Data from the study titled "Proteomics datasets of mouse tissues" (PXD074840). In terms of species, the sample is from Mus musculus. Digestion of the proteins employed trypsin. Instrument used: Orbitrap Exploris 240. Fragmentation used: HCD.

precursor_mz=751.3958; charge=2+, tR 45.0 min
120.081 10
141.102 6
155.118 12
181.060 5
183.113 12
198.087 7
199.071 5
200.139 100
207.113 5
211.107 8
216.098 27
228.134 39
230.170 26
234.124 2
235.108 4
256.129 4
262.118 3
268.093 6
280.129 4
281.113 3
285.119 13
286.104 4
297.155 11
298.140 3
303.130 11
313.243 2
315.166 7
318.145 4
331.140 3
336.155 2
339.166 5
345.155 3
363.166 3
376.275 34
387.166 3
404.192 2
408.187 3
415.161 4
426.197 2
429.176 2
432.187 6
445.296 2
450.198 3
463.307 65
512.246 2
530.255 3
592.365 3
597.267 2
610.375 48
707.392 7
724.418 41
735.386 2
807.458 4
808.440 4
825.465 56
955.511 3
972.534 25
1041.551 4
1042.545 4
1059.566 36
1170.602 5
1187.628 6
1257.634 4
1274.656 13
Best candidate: NISQSFTNFSK(tmt)
Estimated probability: 0.99
Intensity explained: 87% | Bonds covered: 9 of 10 | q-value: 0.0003 | From protein: Cytochrome P450 2C29 (Cyp2c29, Q64458) | Location: 49-59 | Protein's organism: Mus musculus
Peak labels: 120.081 imm F | 198.087 int(SQ-H2O) | 200.139 a2 | 207.113 int(SF-CO) | 211.107 b2-NH3 | 216.098 int(SQ) | 228.134 b2 | 230.170 tag ion | 234.124 int(NF-CO) | 235.108 int(SF) | 262.118 int(NF) | 285.119 int(SQS-H2O) | 297.155 b3-H2O | 298.140 b3-NH3 | 303.130 int(SQS) | 315.166 b3 | 318.145 int(SFT-H2O) | 336.155 int(SFT) | 345.155 int(QSF-H2O) | 363.166 int(QSF) | 376.275 y1 | 426.197 b4-NH3 | 445.296 y2-H2O | 450.198 int(SQSF) | 463.307 y2 | 512.246 b5-H2O | 530.255 b5 | 592.365 y3-H2O | 610.375 y3 | 707.392 y4-NH3 | 724.418 y4 | 807.458 y5-H2O | 808.440 y5-NH3 | 825.465 y5 | 955.511 y6-NH3 | 972.534 y6 | 1041.551 y7-H2O | 1042.545 y7-NH3 | 1059.566 y7 | 1170.602 y8-NH3 | 1187.628 y8 | 1257.634 y9-NH3 | 1274.656 y9